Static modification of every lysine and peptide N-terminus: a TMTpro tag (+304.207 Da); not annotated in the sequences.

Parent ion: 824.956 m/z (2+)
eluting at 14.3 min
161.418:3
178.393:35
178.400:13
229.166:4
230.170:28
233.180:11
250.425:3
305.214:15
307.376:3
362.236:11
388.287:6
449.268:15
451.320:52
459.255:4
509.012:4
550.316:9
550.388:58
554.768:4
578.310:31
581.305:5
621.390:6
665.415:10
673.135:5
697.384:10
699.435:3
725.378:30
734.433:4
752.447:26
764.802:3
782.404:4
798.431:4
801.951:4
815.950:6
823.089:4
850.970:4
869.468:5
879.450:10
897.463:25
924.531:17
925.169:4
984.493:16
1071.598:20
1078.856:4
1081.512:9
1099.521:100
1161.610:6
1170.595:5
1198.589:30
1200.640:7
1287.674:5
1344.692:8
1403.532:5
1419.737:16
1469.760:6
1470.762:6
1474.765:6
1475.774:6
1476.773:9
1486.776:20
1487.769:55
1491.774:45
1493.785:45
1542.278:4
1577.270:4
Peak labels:
1099.521	b8
550.388	y2
451.320	y1
578.310	b3
725.378	b4
1198.589	b9
752.447	y4
897.463	b6
1071.598	y7
924.531	y6
984.493	b7
449.268	b2
305.214	whole tag
362.236	b1
665.415	y3
879.450	b6-H2O
697.384	a4
550.316	a3
1081.512	b8-H2O
1200.640	y8
815.950	p-H2O^2
1170.595	a9
1287.674	y9
869.468	a6
734.433	y4-H2O
Ranking: {"GSEFTASDVK": 0.99}
PTMs: only the fixed ones
Chemical formula: C60[13C]14H119N13[15N]4O24
Monoisotopic mass: 1647.8965 Da
Matched intensity: 56%
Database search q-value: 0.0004
Source protein: Ino eighty subunit 4 (IES4, Q08561)
Location: 75-84
Taxon: Saccharomyces cerevisiae
Order taken from the database: T5-A6

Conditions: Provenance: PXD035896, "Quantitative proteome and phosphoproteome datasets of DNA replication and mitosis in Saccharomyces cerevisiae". The sample was obtained from Saccharomyces cerevisiae. Recorded for this sample: strain: W303; material: cells; genotype: wild type; medium: YEPD (yeast extract, peptone, glucose); method: TMT isobaric labelling. Digestion was done with trypsin. Peptides were fragmented with HCD.